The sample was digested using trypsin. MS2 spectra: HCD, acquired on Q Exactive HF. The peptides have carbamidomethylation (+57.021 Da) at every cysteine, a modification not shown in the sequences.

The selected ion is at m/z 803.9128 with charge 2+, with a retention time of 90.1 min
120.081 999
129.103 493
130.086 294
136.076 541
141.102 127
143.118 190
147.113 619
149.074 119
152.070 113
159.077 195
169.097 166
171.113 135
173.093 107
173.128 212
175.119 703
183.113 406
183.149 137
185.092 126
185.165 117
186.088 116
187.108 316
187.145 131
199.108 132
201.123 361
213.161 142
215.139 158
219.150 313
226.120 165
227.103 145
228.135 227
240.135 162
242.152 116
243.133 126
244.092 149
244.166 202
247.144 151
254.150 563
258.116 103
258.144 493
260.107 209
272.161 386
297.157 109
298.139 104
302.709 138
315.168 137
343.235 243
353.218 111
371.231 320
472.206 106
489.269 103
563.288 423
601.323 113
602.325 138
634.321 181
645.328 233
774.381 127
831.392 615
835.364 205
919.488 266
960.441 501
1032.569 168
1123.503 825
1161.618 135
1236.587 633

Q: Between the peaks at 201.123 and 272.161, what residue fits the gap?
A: The spacing comes out at 71.038. That corresponds to alanine (A), residue mass 71.037.

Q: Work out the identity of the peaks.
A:
175.12 → y(1)
645.33 → y(6)
774.38 → y(7)
831.39 → y(8)
960.44 → y(9)
1123.50 → y(10)
1236.59 → y(11)
201.12 → b(2)
272.16 → b(3)
371.23 → b(4)
472.21 → y(9)-NH3 2+
183.11 → b(2)-H2O
254.15 → b(3)-H2O
353.22 → b(4)-H2O
173.13 → a(2)
244.17 → a(3)
343.24 → a(4)
143.12 → int. AV-CO
159.08 → int. SA
171.11 → int. AV
185.17 → int. VL-CO
213.16 → int. VL
240.14 → int. SAV-H2O
258.14 → int. SAV
136.08 → Y immonium

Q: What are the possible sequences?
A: {"ISAVLYEGEAVNGER": "confident"}

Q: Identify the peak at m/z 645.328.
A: m/z 645.328 is assigned as y(6), that is, the last 6 residues (AVNGER), charge 1+.

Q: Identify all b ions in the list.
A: b2, b3 and b4.

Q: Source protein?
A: Vacuolar protein sorting-associated protein 13 (vps-13a, Q94010, Caenorhabditis elegans), residues 1398 to 1412.